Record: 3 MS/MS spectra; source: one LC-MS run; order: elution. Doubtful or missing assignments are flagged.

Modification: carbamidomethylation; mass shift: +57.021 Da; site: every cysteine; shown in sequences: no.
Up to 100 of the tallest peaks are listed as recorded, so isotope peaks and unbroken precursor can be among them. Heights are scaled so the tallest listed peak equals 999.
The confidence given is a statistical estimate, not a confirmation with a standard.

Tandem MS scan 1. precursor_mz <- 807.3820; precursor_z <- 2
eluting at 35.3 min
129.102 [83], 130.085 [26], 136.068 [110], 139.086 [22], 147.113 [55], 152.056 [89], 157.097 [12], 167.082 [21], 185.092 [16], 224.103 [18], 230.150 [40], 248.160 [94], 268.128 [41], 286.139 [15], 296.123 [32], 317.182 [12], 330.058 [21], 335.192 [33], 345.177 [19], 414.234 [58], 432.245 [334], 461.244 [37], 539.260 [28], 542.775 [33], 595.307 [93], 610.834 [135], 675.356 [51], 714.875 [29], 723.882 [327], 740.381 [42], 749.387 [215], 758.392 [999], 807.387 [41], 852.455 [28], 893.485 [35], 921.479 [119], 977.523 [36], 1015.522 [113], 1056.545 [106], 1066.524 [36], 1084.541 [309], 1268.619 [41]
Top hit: S(+79.97)PESRPSVVYPSTK 0.99
Monoisotopic mass: 1612.7498 Da
Peak assignments:
- precursor-H3PO4++, 758.392
- y4+, 432.245
- y13++, 723.882
- b10-H3PO4+, 1084.541
- y11++, 610.834
- b9-H3PO4+, 921.479
- y2+, 248.160
- y5+, 595.307
- y1-H2O+, 129.102
- y4-H2O+, 414.234
- y1+, 147.113
- y12++, 675.356
- internal-PST-H2O, 268.128
- b12-H3PO4+, 1268.619
- y2-H2O+, 230.150
- b9-H3PO4++, 461.244
- y9+, 977.523
- y3+, 335.192
- b10-H3PO4++, 542.775
- b3-H3PO4+, 296.123
- y13-H2O++, 714.875
- b5-H3PO4+, 539.260
- y1-NH3+, 130.085
- b2-H3PO4+, 167.082
- internal-PS, 185.092
- internal-PST, 286.139
- y3-H2O+, 317.182
- internal-PS-CO, 157.097

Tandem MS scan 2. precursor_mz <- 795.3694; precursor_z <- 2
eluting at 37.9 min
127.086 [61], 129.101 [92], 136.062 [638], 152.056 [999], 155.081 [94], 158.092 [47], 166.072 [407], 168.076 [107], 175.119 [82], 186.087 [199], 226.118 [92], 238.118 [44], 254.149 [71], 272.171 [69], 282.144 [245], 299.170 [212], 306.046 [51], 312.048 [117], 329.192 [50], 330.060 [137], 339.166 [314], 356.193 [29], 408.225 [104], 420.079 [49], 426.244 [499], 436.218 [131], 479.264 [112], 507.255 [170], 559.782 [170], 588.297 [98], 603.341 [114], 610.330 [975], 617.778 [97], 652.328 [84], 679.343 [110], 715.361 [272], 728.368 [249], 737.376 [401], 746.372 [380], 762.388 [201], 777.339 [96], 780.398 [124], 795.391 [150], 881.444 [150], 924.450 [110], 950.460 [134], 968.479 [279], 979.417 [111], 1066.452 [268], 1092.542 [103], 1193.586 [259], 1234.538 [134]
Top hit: QGLGPASTTS(+79.97)PSPGPR 0.98
Monoisotopic mass: 1588.7247 Da
Peak assignments:
- y6+, 610.330
- y4+, 426.244
- precursor-H3PO4++, 746.372
- b4-NH3+, 339.166
- y10-H3PO4+, 968.479
- y10+, 1066.452
- y13-H3PO4+, 1193.586
- b3-NH3+, 282.144
- b3+, 299.170
- b2+, 186.087
- b6-NH3+, 507.255
- y9-H3PO4+, 881.444
- y12+, 1234.538
- b5-NH3+, 436.218
- y8-H3PO4+, 780.398
- y9+, 979.417
- y7-H3PO4+, 679.343
- b2-H2O+, 168.076
- y12++, 617.778
- y7+, 777.339
- internal-GP, 155.081
- internal-GPA, 226.118
- y1+, 175.119
- y2+, 272.171
- internal-GP-CO, 127.086
- y3+, 329.192
- a2+, 158.092
- b4+, 356.193

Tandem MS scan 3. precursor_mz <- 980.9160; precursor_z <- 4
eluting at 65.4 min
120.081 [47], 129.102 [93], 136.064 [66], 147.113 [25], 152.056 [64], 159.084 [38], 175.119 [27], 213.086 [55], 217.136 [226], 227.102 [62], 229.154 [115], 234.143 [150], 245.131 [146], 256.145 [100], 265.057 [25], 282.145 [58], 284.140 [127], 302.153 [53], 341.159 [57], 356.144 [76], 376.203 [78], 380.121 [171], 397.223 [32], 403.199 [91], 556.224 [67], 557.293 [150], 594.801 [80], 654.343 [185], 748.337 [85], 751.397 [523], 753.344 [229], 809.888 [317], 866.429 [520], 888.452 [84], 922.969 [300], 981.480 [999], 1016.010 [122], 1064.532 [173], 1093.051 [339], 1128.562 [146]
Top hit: MLGTPEEAES(+79.97)S(+79.97)EDEAGPWILLSDDKGDHPPPPESK 0.80; else MLGT(+79.97)PEEAES(+79.97)SEDEAGPWILLSDDKGDHPPPPESK 0.10; else MLGT(+79.97)PEEAESS(+79.97)EDEAGPWILLSDDKGDHPPPPESK 0.10
The doubt is over which residue is modified.
Peak assignments under the best match:
- y7+, 751.397
- y16++, 866.429
- y20++, 1093.051
- y15++, 809.888
- y17++, 922.969
- y14++, 753.344
- a2+, 217.136
- y6+, 654.343
- y19++, 1064.532
- y2+, 234.143
- y5+, 557.293
- y21++, 1128.562
- b2+, 245.131
- b3-H2O+, 284.140
- y18++, 1016.010
- y1-H2O+, 129.102
- b4+, 403.199
- y8+, 888.452
- y11++, 594.801
- y7++, 376.203
- internal-PEE, 356.144
- internal-PEEAE, 556.224
- internal-PE, 227.102
- internal-GPW, 341.159
- b3+, 302.153
- internal-PWI, 397.223
- y1+, 147.113

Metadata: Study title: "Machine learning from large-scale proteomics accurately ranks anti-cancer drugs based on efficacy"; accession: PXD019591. Sample species: Homo sapiens. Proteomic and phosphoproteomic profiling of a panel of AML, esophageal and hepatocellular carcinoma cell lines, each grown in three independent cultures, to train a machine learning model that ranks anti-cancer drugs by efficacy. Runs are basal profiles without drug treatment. Sample details: material: cancer cell line. Digestion: trypsin. Instrument = Q Exactive Plus.